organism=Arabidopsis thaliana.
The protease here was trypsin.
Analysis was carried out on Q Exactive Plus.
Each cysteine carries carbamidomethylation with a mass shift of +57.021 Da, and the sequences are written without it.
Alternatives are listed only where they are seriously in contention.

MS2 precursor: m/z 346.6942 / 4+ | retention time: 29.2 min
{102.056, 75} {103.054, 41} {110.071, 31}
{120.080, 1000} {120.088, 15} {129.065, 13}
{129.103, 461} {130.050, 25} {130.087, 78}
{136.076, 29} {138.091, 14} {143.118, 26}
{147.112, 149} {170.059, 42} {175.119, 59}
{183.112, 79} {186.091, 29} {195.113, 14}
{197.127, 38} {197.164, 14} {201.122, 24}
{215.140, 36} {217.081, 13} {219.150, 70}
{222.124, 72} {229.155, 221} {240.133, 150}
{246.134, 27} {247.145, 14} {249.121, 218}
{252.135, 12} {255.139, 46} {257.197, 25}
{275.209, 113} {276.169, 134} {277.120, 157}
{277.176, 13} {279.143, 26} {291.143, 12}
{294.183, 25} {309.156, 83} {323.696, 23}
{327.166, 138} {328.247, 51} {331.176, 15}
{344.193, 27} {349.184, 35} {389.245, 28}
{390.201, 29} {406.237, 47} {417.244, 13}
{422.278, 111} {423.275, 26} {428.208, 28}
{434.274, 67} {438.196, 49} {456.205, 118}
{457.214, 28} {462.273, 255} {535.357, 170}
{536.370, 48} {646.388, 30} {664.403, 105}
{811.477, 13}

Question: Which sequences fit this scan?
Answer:
1) EKSEVFEIFKK	99%

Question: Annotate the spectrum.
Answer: imm(F) at 120.080 | y1-H2O at 129.103 | internal-FE-CO at 249.121 | y4 at 535.357 | internal-FE at 277.120 | b2-H2O at 240.133 | y1 at 147.112 | b3-H2O at 327.166 | internal-FK at 276.169 | b4-H2O at 456.205 | y2 at 275.209 | y3 at 422.278 | y5 at 664.403 | y1-NH3 at 130.087 | a1 at 102.056 | internal-VF-CO at 219.150 | y6++ at 406.237 | y5-H2O at 646.388 | internal-FEI at 390.201 | y2-H2O at 257.197 | y5-H2O++ at 323.696 | internal-VF at 247.145 | internal-SE at 217.081 | y6 at 811.477